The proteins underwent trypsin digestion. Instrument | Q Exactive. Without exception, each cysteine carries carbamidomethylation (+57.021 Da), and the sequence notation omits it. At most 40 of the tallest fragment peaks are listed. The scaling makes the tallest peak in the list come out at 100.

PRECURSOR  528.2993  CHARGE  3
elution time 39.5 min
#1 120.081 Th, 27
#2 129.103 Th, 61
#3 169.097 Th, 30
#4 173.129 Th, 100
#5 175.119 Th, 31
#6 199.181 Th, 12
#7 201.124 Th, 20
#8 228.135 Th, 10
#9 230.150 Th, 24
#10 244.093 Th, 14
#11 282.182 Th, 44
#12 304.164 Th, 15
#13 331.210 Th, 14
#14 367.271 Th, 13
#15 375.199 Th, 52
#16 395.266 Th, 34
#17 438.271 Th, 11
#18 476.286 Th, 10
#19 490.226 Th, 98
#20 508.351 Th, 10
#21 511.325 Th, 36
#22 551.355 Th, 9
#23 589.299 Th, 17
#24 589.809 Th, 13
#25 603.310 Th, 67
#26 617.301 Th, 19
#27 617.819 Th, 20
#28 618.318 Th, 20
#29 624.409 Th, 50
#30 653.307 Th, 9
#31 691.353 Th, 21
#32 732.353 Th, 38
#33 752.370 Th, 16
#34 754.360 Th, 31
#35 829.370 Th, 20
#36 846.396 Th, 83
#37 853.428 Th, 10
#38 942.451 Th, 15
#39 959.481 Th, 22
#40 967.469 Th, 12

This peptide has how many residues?
Residue count: 14.

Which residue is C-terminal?
R = arginine.

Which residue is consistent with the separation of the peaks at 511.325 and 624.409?
They sit 113.084 apart, and that matches leucine or isoleucine (L/I) (residue mass 113.084).

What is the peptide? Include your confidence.
TKPAIIINELDAER
Probability: 99%
Other candidates: -

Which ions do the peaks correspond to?
y1 175.119; y2 304.164; y3 375.199; y4 490.226; y5 603.310; y6 732.353; y7 846.396; y8 959.481; b2 230.150; b5 511.325; b6 624.409; y7-NH3 829.370; y8-NH3 942.451; internal PA 169.097; internal IN 228.135; internal NE 244.093; internal PAI 282.182; internal PAII 395.266; internal PAIII 508.351
Likely co-fragmented peptide: SIFGPLNVHGNDGVR [z=3] - b2 201.124; y3 331.210; y6 617.301; y7 754.360; y8 853.428; y9 967.469